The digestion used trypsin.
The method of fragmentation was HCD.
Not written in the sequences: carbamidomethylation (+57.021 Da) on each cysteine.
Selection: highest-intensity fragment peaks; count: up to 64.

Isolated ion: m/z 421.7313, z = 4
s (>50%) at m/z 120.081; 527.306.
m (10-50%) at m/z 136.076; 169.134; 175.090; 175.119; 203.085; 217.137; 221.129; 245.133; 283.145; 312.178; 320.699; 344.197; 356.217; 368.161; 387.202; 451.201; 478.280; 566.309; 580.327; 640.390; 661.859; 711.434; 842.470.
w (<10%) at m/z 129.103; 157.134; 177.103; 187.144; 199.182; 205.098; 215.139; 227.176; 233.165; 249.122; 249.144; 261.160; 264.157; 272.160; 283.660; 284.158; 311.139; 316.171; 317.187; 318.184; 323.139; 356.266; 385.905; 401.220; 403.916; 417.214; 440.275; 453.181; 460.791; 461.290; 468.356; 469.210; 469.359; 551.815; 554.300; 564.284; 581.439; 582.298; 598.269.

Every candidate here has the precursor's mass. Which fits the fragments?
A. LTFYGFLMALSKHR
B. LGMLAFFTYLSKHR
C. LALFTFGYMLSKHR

LTFYGFLMALSKHR, option A. Counting the matched b and y ions gives 16 for A, 7 for B and 7 for C.

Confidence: 99%
What each peak is:
- y1, 175.119
- y2, 312.178
- y3, 440.275
- y4, 527.306
- y4^2, 264.157
- y5, 640.390
- y5^2, 320.699
- y6, 711.434
- y6^2, 356.217
- y7, 842.470
- y8^2, 478.280
- y9^2, 551.815
- y10^2, 580.327
- y11^2, 661.859
- b2, 215.139
- b5, 582.298
- b3-H2O, 344.197
- b5-H2O, 564.284
- a2, 187.144
- a5, 554.300
- int. MA-CO, 175.090
- int. GF-CO, 177.103
- int. MA, 203.085
- int. GF, 205.098
- int. LM-CO, 217.137
- int. TF-CO, 221.129
- int. FL-CO, 233.165
- int. LM, 245.133
- int. TF, 249.122
- int. FL, 261.160
- int. ALS, 272.160
- int. FY-CO, 283.145
- int. FY, 311.139
- int. LMA, 316.171
- int. GFL, 318.184
- int. FYG, 368.161
- int. TFYG, 469.210
- immonium F, 120.081
- immonium Y, 136.076